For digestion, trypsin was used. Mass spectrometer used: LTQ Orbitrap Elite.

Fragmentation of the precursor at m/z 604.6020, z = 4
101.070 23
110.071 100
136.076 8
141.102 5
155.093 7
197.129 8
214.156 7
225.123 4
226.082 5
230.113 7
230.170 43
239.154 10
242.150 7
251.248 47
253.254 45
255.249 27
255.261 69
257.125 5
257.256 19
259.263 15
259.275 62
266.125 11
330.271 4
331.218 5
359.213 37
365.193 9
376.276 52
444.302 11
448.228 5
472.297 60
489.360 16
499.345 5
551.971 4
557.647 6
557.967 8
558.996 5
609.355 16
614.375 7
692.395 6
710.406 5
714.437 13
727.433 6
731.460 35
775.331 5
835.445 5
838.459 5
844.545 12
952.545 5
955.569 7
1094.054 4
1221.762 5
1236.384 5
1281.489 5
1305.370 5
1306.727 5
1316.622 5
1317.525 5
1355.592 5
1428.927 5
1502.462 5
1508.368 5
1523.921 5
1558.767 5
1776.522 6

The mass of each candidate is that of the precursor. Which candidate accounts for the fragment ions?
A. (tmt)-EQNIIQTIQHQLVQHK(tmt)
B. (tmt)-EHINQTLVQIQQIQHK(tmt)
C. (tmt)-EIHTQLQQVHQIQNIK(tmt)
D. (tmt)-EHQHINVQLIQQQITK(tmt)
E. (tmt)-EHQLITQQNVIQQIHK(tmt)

C. Matched b and y ions: 3 for A, 3 for B, 10 for C, 3 for D and 2 for E.

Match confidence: very strong
Interpreted peaks: immonium Q = 101.070 | immonium H = 110.071 | internal QL-CO = 214.156 | internal TQ = 230.113 | tag ion = 230.170 | internal QL = 242.150 | internal QQ = 257.125 | internal HQ = 266.125 | a1 = 331.218 | b1 = 359.213 | internal QVH = 365.193 | y1 = 376.276 | a2 = 444.302 | b2 = 472.297 | y2 = 489.360 | b3 = 609.355 | b4-H2O = 692.395 | b4 = 710.406 | y4-NH3 = 714.437 | y4 = 731.460 | b5 = 838.459 | y5 = 844.545 | y6-NH3 = 955.569 | b9 = 1306.727